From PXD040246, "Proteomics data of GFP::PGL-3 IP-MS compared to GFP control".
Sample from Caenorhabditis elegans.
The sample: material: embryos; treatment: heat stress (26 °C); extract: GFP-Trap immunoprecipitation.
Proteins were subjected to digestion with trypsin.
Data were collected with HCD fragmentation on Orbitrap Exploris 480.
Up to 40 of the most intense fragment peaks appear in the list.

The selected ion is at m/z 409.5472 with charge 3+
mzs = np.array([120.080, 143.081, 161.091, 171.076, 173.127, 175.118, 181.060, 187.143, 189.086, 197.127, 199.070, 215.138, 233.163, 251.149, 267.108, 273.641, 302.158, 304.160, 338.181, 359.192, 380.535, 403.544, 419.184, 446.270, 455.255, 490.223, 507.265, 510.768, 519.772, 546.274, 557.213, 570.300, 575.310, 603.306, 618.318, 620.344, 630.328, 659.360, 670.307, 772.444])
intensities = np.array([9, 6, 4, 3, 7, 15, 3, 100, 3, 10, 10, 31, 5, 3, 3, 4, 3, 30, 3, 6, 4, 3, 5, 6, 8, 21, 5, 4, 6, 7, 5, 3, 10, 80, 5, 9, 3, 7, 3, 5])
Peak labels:
* 175.118 = y1
* 338.181 = y2
* 546.274 = y4
* 273.641 = y4++
* 659.360 = y5
* 772.444 = y6
* 455.255 = y7++
* 519.772 = y8++
* 570.300 = y9++
* 380.535 = y9+++
* 189.086 = b2
* 510.768 = y8-H2O++
* 171.076 = b2-H2O
* 161.091 = a2
* 403.544 = precursor-H2O+++
Candidate: STEHLLHAYR, firm, 99%
PTMs: none; Theoretical neutral mass: 1225.6204 Da; Mass error: -0.5 ppm; Explained intensity: 18%; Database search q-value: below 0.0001; Organism: Caenorhabditis elegans; Observed mass: 1225.620 Da